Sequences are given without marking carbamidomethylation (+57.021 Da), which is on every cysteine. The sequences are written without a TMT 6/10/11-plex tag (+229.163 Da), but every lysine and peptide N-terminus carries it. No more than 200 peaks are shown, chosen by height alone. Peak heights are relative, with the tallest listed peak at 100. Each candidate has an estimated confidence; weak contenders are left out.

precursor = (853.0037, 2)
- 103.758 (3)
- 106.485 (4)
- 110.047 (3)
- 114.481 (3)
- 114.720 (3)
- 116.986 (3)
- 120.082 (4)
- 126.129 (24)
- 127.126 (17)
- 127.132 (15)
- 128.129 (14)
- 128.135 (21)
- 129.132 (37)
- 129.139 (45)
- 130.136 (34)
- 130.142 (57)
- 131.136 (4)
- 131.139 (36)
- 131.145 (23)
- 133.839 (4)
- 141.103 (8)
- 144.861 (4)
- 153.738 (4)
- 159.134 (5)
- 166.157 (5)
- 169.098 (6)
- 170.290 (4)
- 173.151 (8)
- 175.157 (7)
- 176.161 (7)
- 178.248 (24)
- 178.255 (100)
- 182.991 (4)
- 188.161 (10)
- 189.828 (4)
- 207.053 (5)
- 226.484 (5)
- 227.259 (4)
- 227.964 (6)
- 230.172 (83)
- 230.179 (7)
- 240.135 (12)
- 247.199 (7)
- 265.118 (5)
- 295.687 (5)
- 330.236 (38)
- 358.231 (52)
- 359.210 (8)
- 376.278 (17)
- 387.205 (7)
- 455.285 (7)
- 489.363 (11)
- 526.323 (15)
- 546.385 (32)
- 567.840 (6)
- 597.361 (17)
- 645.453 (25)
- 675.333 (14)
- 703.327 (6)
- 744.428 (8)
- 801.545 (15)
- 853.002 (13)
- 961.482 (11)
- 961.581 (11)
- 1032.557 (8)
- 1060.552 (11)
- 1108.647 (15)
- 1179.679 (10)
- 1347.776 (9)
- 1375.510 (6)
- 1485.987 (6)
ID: QPAAFCGVVGLK (0.99)
Formula: C72[13C]8H131N17[15N]2O19S
Calculated mass: 1703.9798 Da
Explained intensity: 72%
Bonds covered: 11 of 11
Protein match: Glutamyl-tRNA(Gln) amidotransferase subunit A (gatA, B8FP46)
Location: 181-192
Taxon: Desulfitobacterium hafniense
Precursor neutral mass: 1703.993 Da
Peak identities:
376.28: y_1
489.36: y_2
546.39: y_3
645.45: y_4
801.55: y_6
961.58: y_7
1108.65: y_8
1179.68: y_9
1347.78: y_11
358.23: b_1
455.29: b_2
526.32: b_3
597.36: b_4
744.43: b_5
961.48: b_7
1060.55: b_8
330.24: a_1
1032.56: a_8
853.00: prec^2
141.10: PA-CO internal
169.10: PA internal
240.14: PAA internal
387.21: PAAF internal
120.08: F immonium
230.17: cleaved tag
126.13: tag reporter
127.13: tag reporter
127.13: tag reporter
128.13: tag reporter
128.14: tag reporter
129.13: tag reporter
129.14: tag reporter
130.14: tag reporter
130.14: tag reporter
131.14: tag reporter
131.14: tag reporter
131.15: tag reporter

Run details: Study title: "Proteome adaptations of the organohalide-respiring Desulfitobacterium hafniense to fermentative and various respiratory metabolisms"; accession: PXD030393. Species sampled: Desulfitobacterium hafniense DCB-2. The sample: strain: DCB-2; material: cells; extract: OFF-Gel peptide fraction; fraction: 12. Proteolysis was carried out with trypsin. Instrument: Orbitrap Fusion Lumos (fragmentation by HCD).